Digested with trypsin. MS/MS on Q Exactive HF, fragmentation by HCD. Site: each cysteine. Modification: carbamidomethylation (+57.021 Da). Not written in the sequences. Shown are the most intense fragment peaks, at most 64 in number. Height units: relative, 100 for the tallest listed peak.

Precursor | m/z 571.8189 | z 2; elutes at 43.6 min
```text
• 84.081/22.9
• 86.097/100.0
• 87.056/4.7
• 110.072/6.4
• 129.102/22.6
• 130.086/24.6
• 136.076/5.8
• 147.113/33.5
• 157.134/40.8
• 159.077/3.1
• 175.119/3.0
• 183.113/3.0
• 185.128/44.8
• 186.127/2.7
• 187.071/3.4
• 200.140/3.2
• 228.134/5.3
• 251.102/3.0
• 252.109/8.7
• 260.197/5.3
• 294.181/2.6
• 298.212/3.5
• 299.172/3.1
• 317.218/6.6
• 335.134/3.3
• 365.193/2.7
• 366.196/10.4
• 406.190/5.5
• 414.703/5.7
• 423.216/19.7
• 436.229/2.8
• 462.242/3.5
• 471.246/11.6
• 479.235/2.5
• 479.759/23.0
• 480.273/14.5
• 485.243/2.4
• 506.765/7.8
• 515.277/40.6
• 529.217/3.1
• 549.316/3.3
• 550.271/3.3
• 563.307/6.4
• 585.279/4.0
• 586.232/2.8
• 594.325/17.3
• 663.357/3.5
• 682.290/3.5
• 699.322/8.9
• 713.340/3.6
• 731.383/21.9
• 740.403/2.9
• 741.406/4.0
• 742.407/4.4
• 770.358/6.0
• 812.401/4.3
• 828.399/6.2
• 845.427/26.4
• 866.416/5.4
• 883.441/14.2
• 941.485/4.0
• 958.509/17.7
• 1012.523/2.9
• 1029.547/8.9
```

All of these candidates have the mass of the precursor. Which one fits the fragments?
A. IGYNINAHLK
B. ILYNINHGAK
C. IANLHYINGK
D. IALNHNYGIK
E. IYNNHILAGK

The answer is D, IALNHNYGIK. Count the b and y ions that match: 5 for A, 3 for B, 11 for C, 17 for D and 3 for E.

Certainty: near certain
What each peak is:
* 86.10 = imm L/I
* 185.13 = b2
* 157.13 = a2
* 515.28 = y9++
* 147.11 = y1
* 845.43 = y7
* 130.09 = y1-NH3
* 479.76 = y8++
* 84.08 = imm K-NH3
* 129.10 = y1-H2O
* 731.38 = y6
* 423.22 = y7++
* 958.51 = y8
* 594.33 = y5
* 883.44 = b8
* 471.25 = y8-NH3++
* 366.20 = y6++
* 1029.55 = y9
* 252.11 = internal-NH
* 506.77 = y9-NH3++
* 317.22 = y3
* 563.31 = precursor-NH3++
* 110.07 = imm H
* 828.40 = y7-NH3
* 136.08 = imm Y
* 414.70 = y7-NH3++
* 866.42 = b8-NH3
* 228.13 = internal-LN
* 260.20 = y2
* 87.06 = imm N
* 941.49 = y8-NH3
* 663.36 = b6
* 298.21 = b3
* 335.13 = internal-NYG
* 549.32 = b5
* 200.14 = internal-LN-CO
* 529.22 = internal-NHNY
* 299.17 = internal-ALN
* 1012.52 = y9-NH3
* 436.23 = internal-ALNH
* 365.19 = internal-LNH
* 479.24 = internal-LNHN